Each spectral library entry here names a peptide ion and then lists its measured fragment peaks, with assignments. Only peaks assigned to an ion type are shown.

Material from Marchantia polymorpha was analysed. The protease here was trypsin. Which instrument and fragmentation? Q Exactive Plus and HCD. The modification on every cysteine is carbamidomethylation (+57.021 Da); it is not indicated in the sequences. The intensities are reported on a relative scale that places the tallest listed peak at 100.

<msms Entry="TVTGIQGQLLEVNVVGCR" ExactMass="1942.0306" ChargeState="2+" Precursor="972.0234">
<mass>101.071 159.076 171.113 173.128 175.119 201.123 242.149 272.160 314.145 341.182 359.190 392.170 400.217 444.280 454.264 472.277 491.237 582.320 590.306 704.349 727.378 803.418 863.449 880.479 898.499 932.460 1045.544 1158.630 1343.710 1471.764 1584.852</mass>
<int>14 8 9 29 29 39 9 23 11 39 33 62 20 30 29 15 38 14 17 46 8 40 8 9 12 67 70 56 100 76 10</int>
<assignment>"immonium Q" "internal-TG" "internal-GI" "a2+" "y1+" "b2+" "internal-IQ" "internal-TGI" "internal-QGQ" "b4-H2O+" "b4+" "y3+" "internal-TGIQ" "a5+" "b5-H2O+" "b5+" "y4+" "b6-H2O+" "y5+" "y6+" "y13-H2O++" "y7+" "y16-NH3++" "b9-H2O+" "b9+" "y8+" "y9+" "y10+" "y12+" "y13+" "y14+"</assignment>
</msms>
Match confidence: secure, 99%

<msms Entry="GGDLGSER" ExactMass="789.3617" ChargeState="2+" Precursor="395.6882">
<mass>102.055 112.087 115.050 158.092 175.119 216.098 230.077 386.686 391.193 430.206 448.214 561.298 676.323</mass>
<int>16 6 20 16 60 6 31 6 13 6 100 25 7</int>
<assignment>"immonium E" "immonium R-NH3" "b2+" "y1-NH3+" "y1+" "y4-NH3++" "b3+" "parent-H2O++" "y3+" "y4-H2O+" "y4+" "y5+" "y6+"</assignment>
</msms>
Match confidence: secure, 98%

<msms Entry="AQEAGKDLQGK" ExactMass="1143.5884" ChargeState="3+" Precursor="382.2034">
<mass>101.071 102.055 129.066 129.102 130.086 147.113 172.108 183.076 186.123 200.103 204.134 312.118 314.181 315.165 332.192 344.701 373.214 408.731 445.276 464.248 473.253 528.277 528.770 560.304 745.419 816.456</mass>
<int>14 13 9 100 20 27 6 48 33 40 49 6 8 18 14 7 26 44 16 64 17 15 76 35 21 11</int>
<assignment>"immonium Q" "immonium E" "internal-AG" "y1-H2O+" "y1-NH3+" "y1+" "a2+" "b2-NH3+" "y2-H2O+" "b2+" "y2+" "b3-NH3+" "y3-H2O+" "y3-NH3+" "y3+" "y6++" "y7++" "y8++" "y4+" "y9-H2O++" "y9++" "y10-H2O++" "y10-NH3++" "y5+" "y7+" "y8+"</assignment>
</msms>
Match confidence: secure, 99%

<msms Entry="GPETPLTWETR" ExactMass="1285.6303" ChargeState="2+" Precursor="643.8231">
<mass>102.055 127.087 155.081 175.119 213.087 215.139 227.103 231.097 256.129 266.113 276.166 284.123 328.150 357.176 367.160 385.170 405.207 451.740 502.266 591.288 634.816 692.334 805.418 885.450 902.471 1003.518 1114.552 1132.561</mass>
<int>5 22 32 16 5 7 5 8 5 5 8 21 4 8 9 13 3 6 3 6 8 12 7 3 100 18 3 9</int>
<assignment>"immonium E" "a2+" "b2+" "y1+" "internal-ET-H2O" "internal-LT" "internal-PE" "internal-ET" "a3+" "b3-H2O+" "y2+" "b3+" "internal-PET" "a4+" "b4-H2O+" "b4+" "y3+" "y7++" "y8++" "y4+" "parent-H2O++" "y5+" "y6+" "y7-NH3+" "y7+" "y8+" "y9-H2O+" "y9+"</assignment>
</msms>
Match confidence: secure, 99%

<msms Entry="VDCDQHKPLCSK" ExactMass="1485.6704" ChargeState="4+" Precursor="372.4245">
<mass>110.071 129.102 130.086 133.044 147.113 187.107 234.145 302.659 381.149 391.092 394.175 424.867 435.235 463.206 490.755 507.257 509.246 556.779 604.311 636.792 732.408</mass>
<int>28 100 28 15 66 7 12 20 10 6 27 16 11 17 14 11 12 26 64 14 14</int>
<assignment>"immonium H" "y1-H2O+" "y1-NH3+" "immonium C(cam)" "y1+" "a2+" "y2+" "y5++" "internal-DQH" "internal-DCD" "y3+" "y10+++" "y7++" "y11+++" "y8-NH3++" "y4+" "internal-DQHK" "y9++" "y5+" "y10++" "y6+"</assignment>
</msms>
Match confidence: secure, 99%